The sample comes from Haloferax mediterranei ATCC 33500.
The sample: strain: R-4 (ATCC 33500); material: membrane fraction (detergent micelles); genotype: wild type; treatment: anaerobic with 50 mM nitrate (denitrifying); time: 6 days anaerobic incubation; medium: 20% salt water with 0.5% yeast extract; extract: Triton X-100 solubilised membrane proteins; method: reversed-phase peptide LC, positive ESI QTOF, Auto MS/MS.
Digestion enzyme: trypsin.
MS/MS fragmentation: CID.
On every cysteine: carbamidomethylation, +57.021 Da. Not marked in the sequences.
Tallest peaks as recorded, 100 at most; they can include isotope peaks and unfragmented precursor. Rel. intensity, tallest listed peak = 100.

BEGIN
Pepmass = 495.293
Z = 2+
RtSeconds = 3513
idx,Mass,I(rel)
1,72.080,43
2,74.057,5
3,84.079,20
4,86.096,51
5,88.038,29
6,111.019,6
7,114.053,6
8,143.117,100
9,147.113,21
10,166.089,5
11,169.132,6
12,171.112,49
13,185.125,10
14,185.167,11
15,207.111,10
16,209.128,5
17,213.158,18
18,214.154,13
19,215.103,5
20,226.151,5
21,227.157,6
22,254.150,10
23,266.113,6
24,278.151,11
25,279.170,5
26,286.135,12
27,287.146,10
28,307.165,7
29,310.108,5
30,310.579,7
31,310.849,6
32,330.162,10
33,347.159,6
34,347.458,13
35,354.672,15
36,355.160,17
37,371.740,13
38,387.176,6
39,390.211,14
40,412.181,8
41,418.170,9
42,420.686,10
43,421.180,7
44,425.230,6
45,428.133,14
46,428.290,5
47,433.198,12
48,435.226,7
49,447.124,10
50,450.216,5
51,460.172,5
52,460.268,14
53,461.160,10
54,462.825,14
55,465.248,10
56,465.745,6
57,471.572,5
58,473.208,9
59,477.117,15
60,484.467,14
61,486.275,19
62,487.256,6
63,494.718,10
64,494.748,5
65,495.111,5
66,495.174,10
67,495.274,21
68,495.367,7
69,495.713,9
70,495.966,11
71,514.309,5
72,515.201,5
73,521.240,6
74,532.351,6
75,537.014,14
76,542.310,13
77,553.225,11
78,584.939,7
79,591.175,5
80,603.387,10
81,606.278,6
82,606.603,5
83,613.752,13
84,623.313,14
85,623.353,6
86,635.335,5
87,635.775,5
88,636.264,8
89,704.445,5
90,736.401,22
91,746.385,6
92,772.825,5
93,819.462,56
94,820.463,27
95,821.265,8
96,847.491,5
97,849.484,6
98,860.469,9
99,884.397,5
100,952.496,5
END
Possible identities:
1. AVDTIVLMK	secure, 99%
Modifications: none | Molecular formula: C44H80N10O13S | Calculated mass: 988.5627 Da | Explained intensity: 37% | Protein match: Potassium channel protein (pchB, I3R1Q8) | Taxon: Haloferax mediterranei | Neutral mass: 988.571 Da
Peak identities:
imm(V): 72.08
imm(L/I): 86.10
imm(D): 88.04
a2: 143.12
y1: 147.11
b2: 171.11
y2: 278.15
b3: 286.14
internal DTI: 330.16
precursor-H2O^2: 486.28
y5: 603.39
y6: 704.45
y7: 819.46
y7 M+1: 820.46